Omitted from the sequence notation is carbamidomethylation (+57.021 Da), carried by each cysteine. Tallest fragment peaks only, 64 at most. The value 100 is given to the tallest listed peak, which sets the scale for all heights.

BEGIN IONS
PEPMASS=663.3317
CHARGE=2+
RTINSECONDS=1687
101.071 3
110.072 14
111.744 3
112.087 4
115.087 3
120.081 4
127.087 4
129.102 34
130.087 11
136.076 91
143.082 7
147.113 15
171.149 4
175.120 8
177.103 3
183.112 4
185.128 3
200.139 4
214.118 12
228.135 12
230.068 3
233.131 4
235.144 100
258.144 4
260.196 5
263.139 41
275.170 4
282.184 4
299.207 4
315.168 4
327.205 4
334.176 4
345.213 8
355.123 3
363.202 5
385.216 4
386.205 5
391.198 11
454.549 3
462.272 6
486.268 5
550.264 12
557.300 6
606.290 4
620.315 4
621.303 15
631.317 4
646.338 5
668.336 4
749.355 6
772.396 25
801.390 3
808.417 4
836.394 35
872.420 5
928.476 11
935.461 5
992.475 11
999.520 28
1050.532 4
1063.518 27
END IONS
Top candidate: YVAGVSQAM[+15.9949]QQK
ID confidence: 0.99
Calculated monoisotopic mass: 1324.6445 Da
Error: +3.2 ppm
Bonds covered: 9 of 11
Labelled peaks: 101.07 (imm Q), 129.10 (y1-H2O), 130.09 (y1-NH3), 136.08 (imm Y), 147.11 (y1), 228.14 (VAG internal), 235.14 (a2), 258.14 (y2-NH3), 263.14 (b2), 275.17 (y2), 315.17 (VSQ internal), 334.18 (b3), 363.20 (a4), 385.22 (y3-H2O), 386.21 (y3-NH3), 391.20 (b4), 486.27 (y4-CH4SO), 550.26 (y4), 557.30 (y5-CH4SO), 621.30 (y5), 749.36 (y6), 772.40 (y7-CH4SO), 836.39 (y7), 935.46 (y8), 992.48 (y9), 999.52 (y10-CH4SO), 1063.52 (y10)

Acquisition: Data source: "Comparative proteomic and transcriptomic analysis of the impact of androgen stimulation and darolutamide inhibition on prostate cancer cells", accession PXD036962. The analysed material came from Homo sapiens. Sample conditions: strain: VCaP; material: prostate cancer cell line. The peptides result from digestion with trypsin. Tandem mass spectra were obtained on Q Exactive Plus by means of HCD fragmentation.